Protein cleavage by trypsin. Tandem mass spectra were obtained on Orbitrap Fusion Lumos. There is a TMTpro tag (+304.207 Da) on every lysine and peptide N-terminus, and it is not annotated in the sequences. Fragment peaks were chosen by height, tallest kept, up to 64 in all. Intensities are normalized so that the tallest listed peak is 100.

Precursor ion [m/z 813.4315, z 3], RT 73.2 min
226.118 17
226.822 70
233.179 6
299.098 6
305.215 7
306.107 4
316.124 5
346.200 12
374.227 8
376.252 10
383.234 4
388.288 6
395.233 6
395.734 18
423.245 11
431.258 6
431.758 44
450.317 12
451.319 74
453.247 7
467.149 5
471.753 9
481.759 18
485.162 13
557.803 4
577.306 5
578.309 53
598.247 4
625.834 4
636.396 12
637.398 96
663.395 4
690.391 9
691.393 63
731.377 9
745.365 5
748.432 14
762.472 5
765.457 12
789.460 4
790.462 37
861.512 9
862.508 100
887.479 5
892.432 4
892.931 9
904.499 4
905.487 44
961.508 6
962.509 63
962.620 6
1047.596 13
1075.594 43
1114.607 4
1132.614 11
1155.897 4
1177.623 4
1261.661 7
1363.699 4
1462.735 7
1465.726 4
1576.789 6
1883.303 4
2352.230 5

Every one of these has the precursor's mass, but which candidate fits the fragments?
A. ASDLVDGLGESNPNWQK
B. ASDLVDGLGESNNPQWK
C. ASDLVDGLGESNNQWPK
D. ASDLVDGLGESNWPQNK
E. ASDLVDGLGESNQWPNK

Best fit: B

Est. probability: 0.99
Peak identities: int PQ 226.118; whole tag 305.215; int SNN 316.124; b1 376.252; y3^2+ 383.234; y4-17^2+ 423.245; y4^2+ 431.758; y1 451.319; b3 578.309; y2 637.398; a4 663.395; b4 691.393; y3-17 748.432; a5 762.472; y3 765.457; b5 790.462; y4 862.508; b6-18 887.479; b6 905.487; b7 962.509; a8 1047.596; b8 1075.594; b9-18 1114.607; b9 1132.614; y7 1177.623; b10 1261.661; y9 1363.699; b12 1462.735